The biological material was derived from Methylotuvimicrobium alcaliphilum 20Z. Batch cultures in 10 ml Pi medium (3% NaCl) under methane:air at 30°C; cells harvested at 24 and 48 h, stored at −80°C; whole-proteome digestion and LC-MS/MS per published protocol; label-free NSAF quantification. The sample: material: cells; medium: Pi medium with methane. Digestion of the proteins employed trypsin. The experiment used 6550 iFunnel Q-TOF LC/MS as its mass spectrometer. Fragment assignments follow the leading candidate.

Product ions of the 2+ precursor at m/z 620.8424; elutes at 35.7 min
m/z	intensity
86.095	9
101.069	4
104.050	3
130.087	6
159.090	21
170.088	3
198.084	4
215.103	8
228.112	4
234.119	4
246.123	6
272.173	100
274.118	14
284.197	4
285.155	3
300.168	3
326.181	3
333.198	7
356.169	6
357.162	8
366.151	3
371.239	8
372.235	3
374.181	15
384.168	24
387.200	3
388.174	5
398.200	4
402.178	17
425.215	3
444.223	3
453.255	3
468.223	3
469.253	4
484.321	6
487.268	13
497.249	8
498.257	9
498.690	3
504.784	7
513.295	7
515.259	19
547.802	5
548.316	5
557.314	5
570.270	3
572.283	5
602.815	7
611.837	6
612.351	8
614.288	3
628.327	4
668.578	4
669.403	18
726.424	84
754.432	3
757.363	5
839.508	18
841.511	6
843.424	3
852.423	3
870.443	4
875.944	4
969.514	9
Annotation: 86.095 = immonium L/I; 159.090 = immonium W; 198.084 = b3-H2O+; 246.123 = SW-CO internal; 272.173 = y2+; 274.118 = SW internal; 300.168 = WI internal; 371.239 = y3+; 374.181 = a4+; 384.168 = b4-H2O+; 387.200 = SWI internal; 402.178 = b4+; 444.223 = GSWI internal; 484.321 = y4+; 487.268 = a5+; 497.249 = b5-H2O+; 504.784 = y9-NH3++; 513.295 = y9++; 515.259 = b5+; 547.802 = y10-H2O++; 572.283 = b6+; 611.837 = precursor-H2O++; 669.403 = y6+; 726.424 = y7+; 757.363 = b8+; 839.508 = y8+; 870.443 = b9+; 969.514 = b10+
Sequences that fit:
- AGSWIGGQLVPR (confident)
Monoisotopic mass: 1239.6724 Da
Mass error: -1.7 ppm
Bond coverage: 7 of 11
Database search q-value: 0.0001
From protein: Particulate methane monooxygenase, B subunit (pmoB, G4SZ64)
Protein positions: 101-112
Residues the ladder does not order: A1-S3, G7-Q8, P11-R12